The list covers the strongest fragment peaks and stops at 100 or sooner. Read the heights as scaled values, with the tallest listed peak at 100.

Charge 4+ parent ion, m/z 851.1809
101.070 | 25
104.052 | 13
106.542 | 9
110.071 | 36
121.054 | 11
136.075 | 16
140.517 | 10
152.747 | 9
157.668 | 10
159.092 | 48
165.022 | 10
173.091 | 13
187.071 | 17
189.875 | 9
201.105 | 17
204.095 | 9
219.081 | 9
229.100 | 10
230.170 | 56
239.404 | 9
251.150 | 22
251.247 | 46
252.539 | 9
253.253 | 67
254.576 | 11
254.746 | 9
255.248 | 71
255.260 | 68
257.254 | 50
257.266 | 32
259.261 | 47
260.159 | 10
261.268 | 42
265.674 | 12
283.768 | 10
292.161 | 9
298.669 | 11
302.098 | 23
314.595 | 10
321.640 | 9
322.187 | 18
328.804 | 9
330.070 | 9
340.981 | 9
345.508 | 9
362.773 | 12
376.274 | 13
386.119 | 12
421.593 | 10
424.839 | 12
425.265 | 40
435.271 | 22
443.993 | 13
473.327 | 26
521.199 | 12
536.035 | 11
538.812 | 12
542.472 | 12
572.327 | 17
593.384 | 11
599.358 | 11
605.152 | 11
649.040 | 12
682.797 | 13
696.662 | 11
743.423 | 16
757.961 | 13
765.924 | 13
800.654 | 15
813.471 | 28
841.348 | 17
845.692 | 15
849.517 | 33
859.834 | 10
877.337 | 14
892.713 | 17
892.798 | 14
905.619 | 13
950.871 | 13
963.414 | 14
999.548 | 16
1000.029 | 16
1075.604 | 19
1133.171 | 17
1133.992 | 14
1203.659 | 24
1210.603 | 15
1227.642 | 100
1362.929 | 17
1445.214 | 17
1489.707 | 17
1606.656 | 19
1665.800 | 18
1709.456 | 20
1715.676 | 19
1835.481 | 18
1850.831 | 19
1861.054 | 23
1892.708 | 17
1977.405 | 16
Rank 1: (tmt)-K(tmt)FDPEQQQVGEDAEDPMWLQHLFR
Certainty: 0.90
PTMs: a TMT 6/10/11-plex tag on the N-terminus and a TMT 6/10/11-plex tag on K1
Chemical formula: C147[13C]8H231N37[15N]2O45S
Intensity explained: 27%
From protein: Protein transport protein sec16 (MGAL_10B055419, A0A8B6D044)
Location: 1464-1487
Species: Mytilus galloprovincialis
Peak identities: Imm-Q (101.070), Imm-M (104.052), Imm-H (110.071), Imm-W (159.092), whole tag (230.170), int GED (302.098), y2 (322.187), b3(2+) (425.265), y3 (435.271), y4 (572.327), y6 (813.471), b3 (849.517), y7 (999.548), b5 (1075.604), b6 (1203.659), y9-NH3 (1210.603), y9 (1227.642)

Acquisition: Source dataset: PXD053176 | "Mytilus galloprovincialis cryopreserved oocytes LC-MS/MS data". The sample under study is from Mytilus galloprovincialis. Protease used: trypsin. Instrument for these spectra: LTQ Orbitrap Elite.